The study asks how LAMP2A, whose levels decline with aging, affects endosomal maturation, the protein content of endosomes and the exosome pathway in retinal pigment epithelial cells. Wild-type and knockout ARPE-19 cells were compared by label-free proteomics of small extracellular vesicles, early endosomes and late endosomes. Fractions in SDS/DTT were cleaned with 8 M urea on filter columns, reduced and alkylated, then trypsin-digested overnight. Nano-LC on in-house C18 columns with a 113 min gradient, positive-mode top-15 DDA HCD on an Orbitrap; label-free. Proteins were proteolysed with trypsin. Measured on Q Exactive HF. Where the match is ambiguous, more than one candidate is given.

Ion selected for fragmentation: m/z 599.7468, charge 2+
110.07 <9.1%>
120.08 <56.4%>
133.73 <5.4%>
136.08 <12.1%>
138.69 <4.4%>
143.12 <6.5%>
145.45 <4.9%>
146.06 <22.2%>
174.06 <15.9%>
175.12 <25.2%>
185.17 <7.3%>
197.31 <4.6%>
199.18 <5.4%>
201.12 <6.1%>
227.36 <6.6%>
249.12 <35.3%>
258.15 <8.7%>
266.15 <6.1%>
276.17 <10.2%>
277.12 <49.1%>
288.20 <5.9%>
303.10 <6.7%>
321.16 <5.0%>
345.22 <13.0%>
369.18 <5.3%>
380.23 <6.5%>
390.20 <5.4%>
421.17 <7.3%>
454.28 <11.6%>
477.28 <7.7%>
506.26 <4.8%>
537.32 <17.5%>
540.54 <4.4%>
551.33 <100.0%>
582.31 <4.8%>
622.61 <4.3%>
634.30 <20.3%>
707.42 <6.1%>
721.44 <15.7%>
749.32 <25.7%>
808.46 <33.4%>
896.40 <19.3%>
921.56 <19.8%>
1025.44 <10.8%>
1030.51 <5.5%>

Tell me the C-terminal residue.
Arginine [R].

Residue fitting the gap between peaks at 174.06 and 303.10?
The two peaks differ by 129.04; this matches glutamate (E), residue mass 129.04.

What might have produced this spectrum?
(ac)-MEFDC(cam)EGLR
Confidence: 0.99
Other contenders: -

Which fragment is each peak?
y1 (175.12); y2 (288.20); y3 (345.22); y5 (634.30); y6 (749.32); y7 (896.40); y8 (1025.44); b1 (174.06); b2 (303.10); a1 (146.06); imm F (120.08)

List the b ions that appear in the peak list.
b1 and b2.

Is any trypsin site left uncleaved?
No missed cleavages.